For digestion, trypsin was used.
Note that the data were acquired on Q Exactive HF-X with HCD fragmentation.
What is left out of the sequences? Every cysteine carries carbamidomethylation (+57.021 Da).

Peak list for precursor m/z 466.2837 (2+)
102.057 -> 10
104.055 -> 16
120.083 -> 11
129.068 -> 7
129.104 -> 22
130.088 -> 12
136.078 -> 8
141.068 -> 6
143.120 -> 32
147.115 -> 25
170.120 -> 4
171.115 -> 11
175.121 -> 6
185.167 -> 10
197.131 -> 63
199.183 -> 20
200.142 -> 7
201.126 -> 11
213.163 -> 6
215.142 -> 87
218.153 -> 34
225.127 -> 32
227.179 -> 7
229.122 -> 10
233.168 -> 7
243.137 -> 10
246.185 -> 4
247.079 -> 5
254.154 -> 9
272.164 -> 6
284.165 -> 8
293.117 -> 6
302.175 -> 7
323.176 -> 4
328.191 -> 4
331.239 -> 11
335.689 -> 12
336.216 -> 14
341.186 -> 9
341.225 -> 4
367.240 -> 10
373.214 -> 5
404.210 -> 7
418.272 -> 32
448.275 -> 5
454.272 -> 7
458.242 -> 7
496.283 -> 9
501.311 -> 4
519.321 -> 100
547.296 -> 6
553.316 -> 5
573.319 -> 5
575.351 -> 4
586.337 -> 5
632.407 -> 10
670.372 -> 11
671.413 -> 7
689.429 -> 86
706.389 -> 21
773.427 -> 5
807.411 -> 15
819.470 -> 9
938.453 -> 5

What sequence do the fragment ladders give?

Given a precursor m/z of 466.2837 and a charge of 2+, the neutral mass equals 930.553 Da.

y ions read from the C-terminal end; the starting point is water plus a proton (19.018):
y1 147.115: +128.097 = K
y2 218.153: +71.038 = A
y3 331.239: +113.086 = L/I
y4 418.272: +87.033 = S
y5 519.321: +101.049 = T
y6 632.407: +113.086 = L/I
y7 689.429: +57.022 = G
Taking the last y ion from MH+ leaves 242.13 = perhaps E + L/I, or K + N (order unknown)

Together the steps give (242.13 Da)GLTSLAK, with each open stretch written as its mass. L stands for leucine or isoleucine, which have the same mass.

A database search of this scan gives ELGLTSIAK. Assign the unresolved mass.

242.13 Da is EL, whose residues add up to 242.127.
Total: 930.539 Da calculated, 930.553 Da from the precursor.

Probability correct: 99%
Identified fragments: 102.057 a1, 129.104 y1-H2O, 130.088 y1-NH3, 143.120 internal-LG-CO, 147.115 y1, 171.115 internal-LG, 200.142 y2-H2O, 201.126 y2-NH3, 215.142 a2, 218.153 y2, 225.127 b2-H2O, 243.137 b2, 272.164 a3, 284.165 internal-LTS-H2O, 302.175 internal-LTS, 331.239 y3, 336.216 y7-H2O^2+, 373.214 internal-TSIA, 418.272 y4, 496.283 b5-H2O, 501.311 y5-H2O, 519.321 y5, 632.407 y6, 671.413 y7-H2O, 689.429 y7